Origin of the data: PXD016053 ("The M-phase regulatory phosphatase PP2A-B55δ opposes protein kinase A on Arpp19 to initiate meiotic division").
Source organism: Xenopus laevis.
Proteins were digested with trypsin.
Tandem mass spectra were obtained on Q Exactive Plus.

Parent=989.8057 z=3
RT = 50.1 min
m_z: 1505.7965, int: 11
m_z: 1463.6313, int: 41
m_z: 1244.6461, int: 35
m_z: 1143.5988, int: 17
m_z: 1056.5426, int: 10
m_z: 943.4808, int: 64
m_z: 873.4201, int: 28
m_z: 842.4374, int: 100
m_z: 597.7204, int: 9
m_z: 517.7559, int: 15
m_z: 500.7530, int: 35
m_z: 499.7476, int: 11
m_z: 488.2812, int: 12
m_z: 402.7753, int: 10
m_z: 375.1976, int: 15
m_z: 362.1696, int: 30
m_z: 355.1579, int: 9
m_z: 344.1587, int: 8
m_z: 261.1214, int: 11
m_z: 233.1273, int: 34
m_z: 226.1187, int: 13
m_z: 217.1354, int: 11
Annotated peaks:
- y3, 375.1976
- y4, 488.2812
- y7, 842.4374
- y8, 943.4808
- y10, 1143.5988
- y11, 1244.6461
- b7, 873.4201
- b13, 1463.6313
- a2, 217.1354
- internal PQ, 226.1187
- internal PY-CO, 233.1273
- internal PY, 261.1214
- internal PYT-H2O, 344.1587
- internal PQE, 355.1579
- internal PYT, 362.1696
First choice: IMQTYHVNMSGSNPYTSITPQEINNK (prob. 0.90)
PTMs: none | Theoretical neutral mass: 2966.3902 Da | Share of listed intensity explained: 81% | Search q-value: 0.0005 | Residues whose order the peaks leave open: I1-V7, N8-N13, P14-Y15, S17-I18, P20-E22, N24-K26